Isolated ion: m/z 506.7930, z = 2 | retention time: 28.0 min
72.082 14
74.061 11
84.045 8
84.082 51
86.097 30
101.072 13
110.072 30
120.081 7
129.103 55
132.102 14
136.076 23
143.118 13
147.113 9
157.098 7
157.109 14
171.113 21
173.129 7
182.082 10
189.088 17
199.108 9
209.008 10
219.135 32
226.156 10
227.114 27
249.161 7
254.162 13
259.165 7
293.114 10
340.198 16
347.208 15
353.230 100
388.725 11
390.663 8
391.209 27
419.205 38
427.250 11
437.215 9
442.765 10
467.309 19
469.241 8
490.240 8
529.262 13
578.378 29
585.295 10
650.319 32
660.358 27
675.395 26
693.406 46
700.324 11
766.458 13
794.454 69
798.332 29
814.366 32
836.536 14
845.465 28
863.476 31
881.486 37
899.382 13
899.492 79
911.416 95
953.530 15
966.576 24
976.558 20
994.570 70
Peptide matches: {"RPVPKDTSL": "high"}
Chemical formula: C44H77N13O14; Calculated mass: 1011.5713 Da; Mass error: +0.2 ppm; Explained intensity: 38%; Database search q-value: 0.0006; Taxon: Homo sapiens; Neutral mass: 1011.571 Da; Order not shown by the fragments: R1-P2, P4-K5
Identified fragments:
72.082 imm V
74.061 imm T
84.082 imm K-NH3
86.097 imm L/I
132.102 y1
219.135 y2
254.162 b2
347.208 b6(2+)
353.230 b3
388.725 b7-H2O(2+)
529.262 internal PKDTS
578.378 b5
660.358 y6
675.395 b6-H2O
693.406 b6
766.458 a7
794.454 b7
863.476 b8-H2O
881.486 b8

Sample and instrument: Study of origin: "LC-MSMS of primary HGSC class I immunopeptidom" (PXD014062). The sample was taken from Homo sapiens. Experimental condition: material: ovarian tumor tissue; clinical group: high-grade serous ovarian carcinoma; extract: MHC class I immunoprecipitated peptides (W6/32). Which protease was used? None; the peptides were measured undigested. Acquisition instrument: Q Exactive HF.